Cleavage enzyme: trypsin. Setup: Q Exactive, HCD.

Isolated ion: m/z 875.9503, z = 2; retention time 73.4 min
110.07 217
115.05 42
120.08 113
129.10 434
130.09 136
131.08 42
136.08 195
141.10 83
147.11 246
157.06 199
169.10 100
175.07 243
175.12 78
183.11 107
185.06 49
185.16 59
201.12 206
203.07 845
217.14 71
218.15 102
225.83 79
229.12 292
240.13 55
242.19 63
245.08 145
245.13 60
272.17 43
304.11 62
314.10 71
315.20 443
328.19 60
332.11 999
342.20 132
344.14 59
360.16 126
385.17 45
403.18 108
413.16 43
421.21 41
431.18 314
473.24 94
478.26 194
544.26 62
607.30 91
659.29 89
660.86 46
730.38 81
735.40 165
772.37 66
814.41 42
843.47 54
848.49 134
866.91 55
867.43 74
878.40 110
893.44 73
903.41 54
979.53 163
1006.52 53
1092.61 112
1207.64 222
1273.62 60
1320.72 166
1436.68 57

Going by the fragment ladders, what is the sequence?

A precursor at m/z 875.9503 with charge 2+ means a neutral mass of 1749.886 Da.

For the y series, read from the C-terminus and start from water plus a proton (19.018):
y1 147.11: +128.09 = K
y2 218.15: +71.04 = A
y3 315.20: +97.05 = P
y4 478.26: +163.06 = Y
y5 607.30: +129.04 = E
y6 735.40: +128.10 = K
y7 848.49: +113.09 = L/I
y8 979.53: +131.04 = M
y9 1092.61: +113.08 = L/I
y10 1207.64: +115.03 = D
y11 1320.72: +113.08 = L/I
Last y ion to whole peptide (MH+): 430.17 = an unread stretch

b series, N-terminal residue first, counted from a proton (1.007):
b2 203.07: +202.06 = a gap consistent with A + M, or D + S
b3 332.11: +129.04 = E
b4 431.18: +99.07 = V
b5 544.26: +113.08 = L/I
b6 659.29: +115.03 = D
b7 772.37: +113.08 = L/I
b8 903.41: +131.04 = M
b? 1273.62: +370.21 = an unread stretch
b? 1436.68: +163.06 = Y
Remainder from the last b ion to MH+ minus water: 296.20 = an unread stretch

Result: <gap 202.06>EVLDLMLKEYPAK, incomplete where a mass is shown. Leu and Ile weigh the same, so both are written L.

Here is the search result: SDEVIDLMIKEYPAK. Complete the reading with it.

202.06 Da is SD, whose residues add up to 202.059.
The whole peptide comes to 1749.886 Da, against 1749.886 measured.

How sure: 0.99
Fragment matches:
129.10,y1-H2O+
130.09,y1-NH3+
136.08,imm(Y)
141.10,int(PA-CO)
147.11,y1+
169.10,int(PA)
175.07,a2+
185.06,b2-H2O+
201.12,y2-NH3+
203.07,b2+
217.14,int(LM-CO)
218.15,y2+
229.12,int(EV)
242.19,int(IK)
245.08,int(DE)
245.13,int(LM)
304.11,a3+
314.10,b3-H2O+
315.20,y3+
328.19,int(VID)
332.11,b3+
342.20,int(EVI)
344.14,int(DEV)
360.16,int(DLM)
403.18,a4+
413.16,b4-H2O+
421.21,int(KEY)
431.18,b4+
473.24,int(IDLM)
478.26,y4+
544.26,b5+
607.30,y5+
659.29,b6+
660.86,y11++
735.40,y6+
772.37,b7+
848.49,y7+
867.43,parent-NH3++
903.41,b8+
979.53,y8+
1092.61,y9+
1207.64,y10+
1273.62,b11+
1320.72,y11+
1436.68,b12+